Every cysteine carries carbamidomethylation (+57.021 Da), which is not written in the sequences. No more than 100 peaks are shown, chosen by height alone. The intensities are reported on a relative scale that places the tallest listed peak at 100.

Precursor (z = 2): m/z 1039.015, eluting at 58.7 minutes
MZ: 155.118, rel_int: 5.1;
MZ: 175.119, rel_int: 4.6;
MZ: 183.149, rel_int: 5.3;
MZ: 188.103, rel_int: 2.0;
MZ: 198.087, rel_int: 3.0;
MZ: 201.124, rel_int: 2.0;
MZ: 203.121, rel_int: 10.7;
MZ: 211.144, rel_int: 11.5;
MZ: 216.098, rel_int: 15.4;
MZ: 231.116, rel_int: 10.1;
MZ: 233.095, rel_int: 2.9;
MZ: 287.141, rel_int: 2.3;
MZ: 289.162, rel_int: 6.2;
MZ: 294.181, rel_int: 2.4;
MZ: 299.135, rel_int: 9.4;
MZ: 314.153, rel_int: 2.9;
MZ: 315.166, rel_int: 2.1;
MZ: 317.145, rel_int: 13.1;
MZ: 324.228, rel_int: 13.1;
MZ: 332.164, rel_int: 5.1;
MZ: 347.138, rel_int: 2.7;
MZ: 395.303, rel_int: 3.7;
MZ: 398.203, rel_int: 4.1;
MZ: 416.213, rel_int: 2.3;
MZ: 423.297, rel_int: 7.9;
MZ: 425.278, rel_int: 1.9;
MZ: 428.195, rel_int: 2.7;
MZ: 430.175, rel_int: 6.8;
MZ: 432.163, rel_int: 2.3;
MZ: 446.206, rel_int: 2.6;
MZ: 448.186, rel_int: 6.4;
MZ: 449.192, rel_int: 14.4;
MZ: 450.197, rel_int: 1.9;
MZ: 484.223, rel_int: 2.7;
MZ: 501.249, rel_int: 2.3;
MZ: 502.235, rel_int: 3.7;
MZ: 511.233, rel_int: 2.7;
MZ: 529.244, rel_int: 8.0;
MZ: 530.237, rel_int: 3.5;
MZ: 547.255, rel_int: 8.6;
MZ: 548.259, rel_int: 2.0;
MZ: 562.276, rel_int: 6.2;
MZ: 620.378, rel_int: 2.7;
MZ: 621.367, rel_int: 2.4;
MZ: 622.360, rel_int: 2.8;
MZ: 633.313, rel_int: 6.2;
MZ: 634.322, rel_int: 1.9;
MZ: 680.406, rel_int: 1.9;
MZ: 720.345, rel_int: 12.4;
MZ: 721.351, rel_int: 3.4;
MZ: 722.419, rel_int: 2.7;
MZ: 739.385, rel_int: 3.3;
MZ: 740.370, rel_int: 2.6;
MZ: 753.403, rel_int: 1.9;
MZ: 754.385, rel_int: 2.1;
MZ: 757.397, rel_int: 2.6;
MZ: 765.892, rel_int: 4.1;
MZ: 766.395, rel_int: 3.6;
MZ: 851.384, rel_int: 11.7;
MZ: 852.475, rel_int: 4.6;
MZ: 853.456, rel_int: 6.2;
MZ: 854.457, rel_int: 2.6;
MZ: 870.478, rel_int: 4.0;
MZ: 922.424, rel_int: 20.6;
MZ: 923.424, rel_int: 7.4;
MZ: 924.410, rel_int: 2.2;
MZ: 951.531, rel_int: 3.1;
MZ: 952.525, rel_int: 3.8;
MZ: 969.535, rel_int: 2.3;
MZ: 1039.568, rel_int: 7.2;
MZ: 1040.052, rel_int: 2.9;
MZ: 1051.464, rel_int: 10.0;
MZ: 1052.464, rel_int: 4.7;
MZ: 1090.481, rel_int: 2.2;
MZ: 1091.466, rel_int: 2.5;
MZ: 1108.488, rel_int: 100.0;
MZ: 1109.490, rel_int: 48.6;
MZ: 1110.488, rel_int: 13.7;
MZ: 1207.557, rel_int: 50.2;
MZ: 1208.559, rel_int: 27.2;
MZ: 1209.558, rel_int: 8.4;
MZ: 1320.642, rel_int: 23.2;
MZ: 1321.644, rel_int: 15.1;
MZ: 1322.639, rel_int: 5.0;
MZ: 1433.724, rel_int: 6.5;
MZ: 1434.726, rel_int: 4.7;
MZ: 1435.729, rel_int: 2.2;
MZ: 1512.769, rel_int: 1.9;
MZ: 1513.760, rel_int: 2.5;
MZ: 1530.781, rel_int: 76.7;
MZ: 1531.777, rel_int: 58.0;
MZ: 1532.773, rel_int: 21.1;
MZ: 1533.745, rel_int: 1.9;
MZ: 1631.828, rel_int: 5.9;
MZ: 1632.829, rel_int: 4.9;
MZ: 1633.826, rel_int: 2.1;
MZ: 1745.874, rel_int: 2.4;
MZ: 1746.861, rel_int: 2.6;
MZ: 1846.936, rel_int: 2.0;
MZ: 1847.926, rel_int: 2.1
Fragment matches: 175.12 = y1 | 183.15 = int. PL-CO | 188.10 = int. TN-CO | 198.09 = int. TN-H2O | 203.12 = a2 | 211.14 = int. PL | 216.10 = int. TN | 231.12 = b2 | 233.10 = int. MT | 289.16 = y3 | 299.14 = int. TNT-H2O | 314.15 = b3-H2O | 317.15 = int. TNT | 324.23 = int. PLL | 332.16 = b3 | 347.14 = int. MTN | 423.30 = int. PLLV | 425.28 = int. TPLL | 428.20 = b4-H2O | 432.16 = y4-NH3 | 446.21 = b4 | 448.19 = int. MTNT | 449.19 = y4 | 450.20 = y4 M+1 | 529.24 = b5-H2O | 547.26 = b5 | 548.26 = b5 M+1 | 562.28 = y5 | 633.31 = y6 | 634.32 = y6 M+1 | 720.35 = y7 | 721.35 = y7 M+1 | 739.39 = b7-H2O | 740.37 = b7-NH3 | 757.40 = b7 | 765.89 = y15++ | 766.40 = y15++ M+1 | 851.38 = y8 | 853.46 = b8-NH3 | 854.46 = b8-NH3 M+1 | 870.48 = b8 | 922.42 = y9 | 923.42 = y9 M+1 | 951.53 = b9-H2O | 952.53 = b9-NH3 | 1051.46 = y10 | 1052.46 = y10 M+1 | 1090.48 = y11-H2O | 1091.47 = y11-NH3 | 1108.49 = y11 | 1109.49 = y11 M+1 | 1110.49 = y11 M+2 | 1207.56 = y12 | 1208.56 = y12 M+1 | 1209.56 = y12 M+2 | 1320.64 = y13 | 1321.64 = y13 M+1 | 1322.64 = y13 M+2 | 1433.72 = y14 | 1434.73 = y14 M+1 | 1435.73 = y14 M+2 | 1512.77 = y15-H2O | 1513.76 = y15-NH3 | 1530.78 = y15 | 1531.78 = y15 M+1 | 1532.77 = y15 M+2 | 1631.83 = y16 | 1632.83 = y16 M+1 | 1633.83 = y16 M+2 | 1745.87 = y17
Best candidate: VMTNTPLLVGEAMSAICGGR
Probability correct: 0.99
Calculated monoisotopic mass: 2076.0166 Da
Share of listed intensity explained: 90%
Bond coverage: 17 of 19
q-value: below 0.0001
Protein: Pyrroline-5-carboxylate reductase (proC, Q0RS26)
Protein's organism: Frankia alni

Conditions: Taxon: Frankia alni ACN14a. Sample details: strain: ACN14a. Proteins were digested with trypsin. Instrument of acquisition: Q Exactive.